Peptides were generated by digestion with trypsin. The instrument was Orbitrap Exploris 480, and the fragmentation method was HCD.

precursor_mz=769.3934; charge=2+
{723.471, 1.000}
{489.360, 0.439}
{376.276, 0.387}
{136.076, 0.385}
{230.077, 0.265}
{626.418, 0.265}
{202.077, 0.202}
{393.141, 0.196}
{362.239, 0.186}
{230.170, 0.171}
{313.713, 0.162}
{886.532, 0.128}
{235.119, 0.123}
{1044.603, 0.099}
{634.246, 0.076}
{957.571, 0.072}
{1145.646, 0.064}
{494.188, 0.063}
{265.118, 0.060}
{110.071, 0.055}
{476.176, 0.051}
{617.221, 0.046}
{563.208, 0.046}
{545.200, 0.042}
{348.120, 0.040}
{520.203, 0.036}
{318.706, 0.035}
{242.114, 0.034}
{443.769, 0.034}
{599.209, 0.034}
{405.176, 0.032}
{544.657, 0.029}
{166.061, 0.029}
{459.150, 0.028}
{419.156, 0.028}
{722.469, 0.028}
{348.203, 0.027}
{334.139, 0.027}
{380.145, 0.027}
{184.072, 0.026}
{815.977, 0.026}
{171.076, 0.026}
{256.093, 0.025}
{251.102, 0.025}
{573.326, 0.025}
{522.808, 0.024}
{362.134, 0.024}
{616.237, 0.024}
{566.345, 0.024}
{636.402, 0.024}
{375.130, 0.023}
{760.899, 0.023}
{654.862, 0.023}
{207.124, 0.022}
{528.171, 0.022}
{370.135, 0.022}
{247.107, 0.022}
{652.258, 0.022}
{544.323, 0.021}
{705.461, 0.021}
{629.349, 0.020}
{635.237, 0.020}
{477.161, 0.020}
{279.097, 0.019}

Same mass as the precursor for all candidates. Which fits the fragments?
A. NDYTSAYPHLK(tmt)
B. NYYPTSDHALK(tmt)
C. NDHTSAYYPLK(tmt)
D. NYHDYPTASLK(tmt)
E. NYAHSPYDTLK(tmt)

Chosen: A (NDYTSAYPHLK(tmt)).

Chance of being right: 99%
Peak annotations:
y4	723.47
y2	489.36
y1	376.28
imm. Y	136.08
b2	230.08
y3	626.42
b3	393.14
cleaved tag	230.17
y5	886.53
int. PH	235.12
y7	1044.60
b6-H2O	634.25
y6	957.57
y8	1145.65
b4	494.19
int. YT	265.12
imm. H	110.07
b4-H2O	476.18
b5-H2O	563.21
y5++	443.77
int. PHL	348.20
int. DYT	380.15
int. DY-CO	251.10
y8++	573.33
y7++	522.81
int. DYT-H2O	362.13
b3-H2O	375.13
y9++	654.86
int. PH-CO	207.12
int. YT-H2O	247.11
b6	652.26
y4-H2O	705.46
b6-NH3	635.24
b4-NH3	477.16
int. DY	279.10